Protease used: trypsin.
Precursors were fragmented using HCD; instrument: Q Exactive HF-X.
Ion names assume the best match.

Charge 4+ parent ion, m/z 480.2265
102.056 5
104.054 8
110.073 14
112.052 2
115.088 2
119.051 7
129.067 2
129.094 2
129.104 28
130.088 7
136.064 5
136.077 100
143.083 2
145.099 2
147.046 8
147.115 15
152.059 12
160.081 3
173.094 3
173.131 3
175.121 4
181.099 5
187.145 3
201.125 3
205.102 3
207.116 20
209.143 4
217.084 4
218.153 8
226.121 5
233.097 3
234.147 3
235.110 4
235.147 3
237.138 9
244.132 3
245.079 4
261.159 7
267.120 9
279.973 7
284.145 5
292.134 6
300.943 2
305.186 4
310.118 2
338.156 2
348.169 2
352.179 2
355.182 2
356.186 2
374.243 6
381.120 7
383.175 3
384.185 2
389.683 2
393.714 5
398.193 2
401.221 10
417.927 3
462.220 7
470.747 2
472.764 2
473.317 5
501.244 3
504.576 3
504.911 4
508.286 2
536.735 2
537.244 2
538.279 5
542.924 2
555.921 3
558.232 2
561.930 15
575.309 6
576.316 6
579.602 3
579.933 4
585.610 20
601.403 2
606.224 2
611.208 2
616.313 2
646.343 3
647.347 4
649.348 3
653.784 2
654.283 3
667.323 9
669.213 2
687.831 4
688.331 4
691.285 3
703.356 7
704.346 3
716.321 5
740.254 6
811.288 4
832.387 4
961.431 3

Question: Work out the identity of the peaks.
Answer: 102.056 imm E; 110.073 imm H; 129.067 AG internal; 129.104 y1-H2O; 130.088 y1-NH3; 136.077 imm Y; 147.115 y1; 207.116 a2; 217.084 DE-CO internal; 235.110 b2; 244.132 y2-NH3; 245.079 DE internal; 261.159 y2; 292.134 b3; 310.118 GDH internal; 374.243 y3; 472.764 y8 2+; 473.317 y4; 504.576 y13 3+; 504.911 y13 3+ 13C; 508.286 y9 2+; 542.924 y14 3+; 561.930 y15 3+; 585.610 y16 3+; 601.403 y5; 687.831 y12 2+; 688.331 y12 2+ 13C

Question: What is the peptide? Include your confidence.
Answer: YAGDHDDEANNDKVLNK
Confidence: 0.99

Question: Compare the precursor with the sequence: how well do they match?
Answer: By calculation the m/z is 480.2198, which means an error of +14.0 ppm.

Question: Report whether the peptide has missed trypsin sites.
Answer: The sequence shows 1: after K13.

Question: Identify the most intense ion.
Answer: The signal at m/z 136.077 corresponds to imm Y, namely the immonium ion of tyrosine.

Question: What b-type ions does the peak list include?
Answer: b2 and b3.